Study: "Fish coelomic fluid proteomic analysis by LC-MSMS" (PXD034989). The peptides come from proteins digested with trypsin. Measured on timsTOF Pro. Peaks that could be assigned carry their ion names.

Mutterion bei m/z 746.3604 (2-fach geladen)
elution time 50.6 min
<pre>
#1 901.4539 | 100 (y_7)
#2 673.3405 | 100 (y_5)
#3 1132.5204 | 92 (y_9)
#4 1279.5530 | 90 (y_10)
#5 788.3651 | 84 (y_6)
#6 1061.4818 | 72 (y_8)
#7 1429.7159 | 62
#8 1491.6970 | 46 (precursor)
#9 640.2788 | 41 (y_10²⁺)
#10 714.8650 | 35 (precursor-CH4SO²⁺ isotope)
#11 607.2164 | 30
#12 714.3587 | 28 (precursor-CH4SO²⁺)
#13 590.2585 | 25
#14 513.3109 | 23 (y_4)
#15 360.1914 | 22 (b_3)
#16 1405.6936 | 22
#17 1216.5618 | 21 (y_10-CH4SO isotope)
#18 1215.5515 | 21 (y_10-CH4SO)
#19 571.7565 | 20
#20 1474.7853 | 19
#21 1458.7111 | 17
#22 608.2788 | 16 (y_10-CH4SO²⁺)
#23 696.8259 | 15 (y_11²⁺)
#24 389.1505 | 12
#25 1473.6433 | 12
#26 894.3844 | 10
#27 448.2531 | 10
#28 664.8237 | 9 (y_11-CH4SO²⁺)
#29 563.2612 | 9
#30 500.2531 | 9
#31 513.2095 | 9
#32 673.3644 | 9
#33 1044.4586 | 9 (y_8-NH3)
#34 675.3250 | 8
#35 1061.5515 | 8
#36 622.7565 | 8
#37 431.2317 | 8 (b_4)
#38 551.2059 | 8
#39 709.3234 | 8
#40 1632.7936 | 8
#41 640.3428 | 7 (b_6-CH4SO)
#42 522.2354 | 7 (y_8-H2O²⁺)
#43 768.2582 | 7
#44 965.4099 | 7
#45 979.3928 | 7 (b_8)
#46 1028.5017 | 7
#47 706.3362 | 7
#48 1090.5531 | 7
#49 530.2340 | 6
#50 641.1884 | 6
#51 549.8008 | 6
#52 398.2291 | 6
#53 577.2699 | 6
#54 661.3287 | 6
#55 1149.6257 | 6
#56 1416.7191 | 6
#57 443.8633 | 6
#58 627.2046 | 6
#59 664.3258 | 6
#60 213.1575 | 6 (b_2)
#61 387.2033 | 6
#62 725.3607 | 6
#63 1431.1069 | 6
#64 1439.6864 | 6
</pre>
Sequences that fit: {"VLM[+15.9949]AC[+57.0215]LDC[+57.0215]PQLR": "99%"}
Chemical formula: C61H106N18O19S3 | Theoretical neutral mass: 1490.7044 Da | Intensity explained: 66% | Protein: protein-glutamine gamma-glutamyltransferase (LOC113065965, A0A6P6M999)